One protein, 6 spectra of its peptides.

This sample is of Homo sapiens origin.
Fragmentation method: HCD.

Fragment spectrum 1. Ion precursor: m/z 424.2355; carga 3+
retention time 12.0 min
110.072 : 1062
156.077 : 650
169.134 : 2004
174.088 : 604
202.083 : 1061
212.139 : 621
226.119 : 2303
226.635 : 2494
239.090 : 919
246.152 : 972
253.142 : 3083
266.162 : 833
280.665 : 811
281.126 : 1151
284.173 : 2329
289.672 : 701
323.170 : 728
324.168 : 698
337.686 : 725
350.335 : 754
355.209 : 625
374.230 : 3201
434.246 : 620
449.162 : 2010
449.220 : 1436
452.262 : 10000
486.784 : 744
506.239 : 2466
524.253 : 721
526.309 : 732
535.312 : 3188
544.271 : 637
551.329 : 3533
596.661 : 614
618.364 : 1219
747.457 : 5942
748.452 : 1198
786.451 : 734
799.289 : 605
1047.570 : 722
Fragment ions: imm H (110.072) | a3 (174.088) | b3 (202.083) | internal PQ (226.119) | y4^2+ (226.635) | y2-H2O (266.162) | b4-H2O (281.126) | y2 (284.173) | internal PPQ (323.170) | y3 (355.209) | y7^2+ (374.230) | y4 (452.262) | y9^2+ (486.784) | b6-H2O (506.239) | y10^2+ (535.312) | y5 (551.329) | internal PPQPVV (618.364) | y7 (747.457)
Possible identities: {"GGSPPQPVVPAHK": 0.99}

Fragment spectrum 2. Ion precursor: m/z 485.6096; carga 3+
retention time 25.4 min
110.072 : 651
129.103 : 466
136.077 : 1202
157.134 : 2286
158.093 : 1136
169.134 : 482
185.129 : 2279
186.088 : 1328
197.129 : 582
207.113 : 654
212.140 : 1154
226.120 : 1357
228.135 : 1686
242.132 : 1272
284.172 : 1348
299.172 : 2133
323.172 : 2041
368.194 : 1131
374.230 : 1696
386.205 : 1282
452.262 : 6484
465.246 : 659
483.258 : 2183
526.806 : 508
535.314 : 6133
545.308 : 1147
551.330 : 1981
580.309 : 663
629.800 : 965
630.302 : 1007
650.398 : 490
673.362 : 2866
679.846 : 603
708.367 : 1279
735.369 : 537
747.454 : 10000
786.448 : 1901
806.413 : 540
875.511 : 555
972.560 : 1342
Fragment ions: imm H (110.072) | y1-H2O (129.103) | a2 (157.134) | internal PV-CO (169.134) | b2 (185.129) | internal AGG (186.088) | internal PV (197.129) | internal PQ (226.120) | y2 (284.172) | b4 (299.172) | internal PPQ (323.172) | b5-H2O (368.194) | y7^2+ (374.230) | b5 (386.205) | y4 (452.262) | b6-H2O (465.246) | b6 (483.258) | y10^2+ (535.314) | y5 (551.330) | b7 (580.309) | y6 (650.398) | b8 (708.367) | y7 (747.454) | y8 (875.511) | y9 (972.560)
Possible identities: {"LAGGSPPQPVVPAHK": 0.99}

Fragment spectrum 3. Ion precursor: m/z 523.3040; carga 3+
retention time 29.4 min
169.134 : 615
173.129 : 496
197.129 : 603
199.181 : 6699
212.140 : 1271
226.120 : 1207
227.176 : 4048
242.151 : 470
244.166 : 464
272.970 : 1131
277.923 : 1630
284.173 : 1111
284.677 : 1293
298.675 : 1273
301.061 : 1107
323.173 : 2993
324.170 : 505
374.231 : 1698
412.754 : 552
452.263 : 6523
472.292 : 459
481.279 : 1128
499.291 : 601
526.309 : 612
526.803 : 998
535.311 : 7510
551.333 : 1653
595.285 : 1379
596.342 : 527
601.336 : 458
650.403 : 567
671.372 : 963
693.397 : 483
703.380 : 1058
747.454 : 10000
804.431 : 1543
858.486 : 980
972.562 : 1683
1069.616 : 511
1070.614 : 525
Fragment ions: internal PV-CO (169.134) | internal PV (197.129) | a2 (199.181) | internal PQ (226.120) | b2 (227.176) | internal LAG (242.151) | y2 (284.173) | internal PPQ (323.173) | y7^2+ (374.231) | y4 (452.263) | b6-H2O (481.279) | b6 (499.291) | y10-NH3^2+ (526.803) | y10^2+ (535.311) | y5 (551.333) | b7 (596.342) | y6 (650.403) | y14^2+ (671.372) | b8 (693.397) | y7 (747.454) | b9-NH3 (804.431) | y8-NH3 (858.486) | y9 (972.562) | y10 (1069.616) | y10 iso1 (1070.614)
Possible identities: {"LLAGGSPPQPVVPAHK": 0.99}

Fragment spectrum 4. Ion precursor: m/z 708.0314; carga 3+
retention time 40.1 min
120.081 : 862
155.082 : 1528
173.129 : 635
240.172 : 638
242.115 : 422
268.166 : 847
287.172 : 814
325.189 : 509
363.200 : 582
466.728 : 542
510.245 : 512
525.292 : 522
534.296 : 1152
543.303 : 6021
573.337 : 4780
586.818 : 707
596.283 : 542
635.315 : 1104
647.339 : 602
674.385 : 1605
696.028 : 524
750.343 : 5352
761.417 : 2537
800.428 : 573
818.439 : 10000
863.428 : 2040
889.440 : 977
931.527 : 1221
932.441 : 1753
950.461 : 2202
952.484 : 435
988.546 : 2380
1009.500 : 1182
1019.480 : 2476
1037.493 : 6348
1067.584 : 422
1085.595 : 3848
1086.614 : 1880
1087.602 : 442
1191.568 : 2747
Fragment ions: internal PG (155.082) | internal SPG (242.115) | internal PGL (268.166) | y5^2+ (287.172) | internal PGLG (325.189) | y3 (363.200) | b8-H2O^2+ (466.728) | b9-H2O^2+ (510.245) | y11-H2O^2+ (534.296) | y11^2+ (543.303) | y5 (573.337) | y12^2+ (586.818) | b11^2+ (596.283) | b5 (635.315) | y6 (674.385) | b6 (750.343) | y7 (761.417) | y8-H2O (800.428) | y8 (818.439) | b7 (863.428) | y9 (931.527) | b8-H2O (932.441) | b8 (950.461) | y10 (988.546) | a9 (1009.500) | b9-H2O (1019.480) | b9 (1037.493) | y11-H2O (1067.584) | y11 (1085.595) | b11 (1191.568)
Possible identities: {"RSIYDDISSPGLGSTPLTSR": 0.99}

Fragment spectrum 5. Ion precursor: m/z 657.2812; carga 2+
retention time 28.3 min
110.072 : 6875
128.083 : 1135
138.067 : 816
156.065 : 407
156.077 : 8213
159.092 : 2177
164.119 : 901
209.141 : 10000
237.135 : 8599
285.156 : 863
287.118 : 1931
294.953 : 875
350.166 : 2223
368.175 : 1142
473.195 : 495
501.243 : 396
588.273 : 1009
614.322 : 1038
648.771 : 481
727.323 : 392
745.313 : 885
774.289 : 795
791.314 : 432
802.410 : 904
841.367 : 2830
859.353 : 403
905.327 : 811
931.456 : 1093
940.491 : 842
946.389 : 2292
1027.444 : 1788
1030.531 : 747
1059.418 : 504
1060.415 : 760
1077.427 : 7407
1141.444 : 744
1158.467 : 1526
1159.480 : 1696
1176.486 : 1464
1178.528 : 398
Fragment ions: imm H (110.072) | y1-H2O (138.067) | y1 (156.077) | imm W (159.092) | a2 (209.141) | b2 (237.135) | y2 (287.118) | b3-H2O (350.166) | b3 (368.175) | y3 (473.195) | precursor-NH3^2+ (648.771) | b7 (727.323) | y6 (745.313) | b8 (841.367) | y7 (859.353) | y8 (946.389) | b9 (1027.444) | y9-H2O (1059.418) | y9-NH3 (1060.415) | y9 (1077.427) | b10-NH3 (1141.444) | y10-NH3 (1159.480) | y10 (1176.486)
Possible identities: {"HVMSNTGNWMH": 0.99}

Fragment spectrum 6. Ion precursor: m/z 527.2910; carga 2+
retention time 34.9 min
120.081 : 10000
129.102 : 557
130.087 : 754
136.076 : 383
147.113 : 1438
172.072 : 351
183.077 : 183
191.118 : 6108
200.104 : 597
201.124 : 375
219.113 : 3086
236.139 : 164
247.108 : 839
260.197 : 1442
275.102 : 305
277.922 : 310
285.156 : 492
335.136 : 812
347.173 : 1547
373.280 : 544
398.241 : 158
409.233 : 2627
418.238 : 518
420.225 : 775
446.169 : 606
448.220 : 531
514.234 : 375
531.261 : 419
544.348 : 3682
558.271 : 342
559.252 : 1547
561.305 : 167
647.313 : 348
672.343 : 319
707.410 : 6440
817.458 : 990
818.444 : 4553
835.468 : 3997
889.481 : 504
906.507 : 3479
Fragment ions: imm F (120.081) | y1-H2O (129.102) | y1-NH3 (130.087) | imm Y (136.076) | y1 (147.113) | internal GN (172.072) | a2 (191.118) | internal AQ (200.104) | b2 (219.113) | y2 (260.197) | internal GNI (285.156) | internal YGN (335.136) | b3 (347.173) | y3 (373.280) | internal GNIL (398.241) | y7^2+ (418.238) | internal YGNI (448.220) | y5 (544.348) | y6 (707.410) | y7-NH3 (818.444) | y7 (835.468) | y8-NH3 (889.481) | y8 (906.507)
Possible identities: {"FAQYGNILK": 0.99}

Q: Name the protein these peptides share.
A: Nucleoporin NUP35 (NUP35, Q8NFH5).

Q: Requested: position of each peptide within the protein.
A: LLAGGSPPQPVVPAHK (68-83), LAGGSPPQPVVPAHK (69-83), GGSPPQPVVPAHK (71-83), RSIYDDISSPGLGSTPLTSR (92-111), FAQYGNILK (193-201), HVMSNTGNWMH (202-212).

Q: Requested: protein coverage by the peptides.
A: 56 of the 326 residues, or 17%.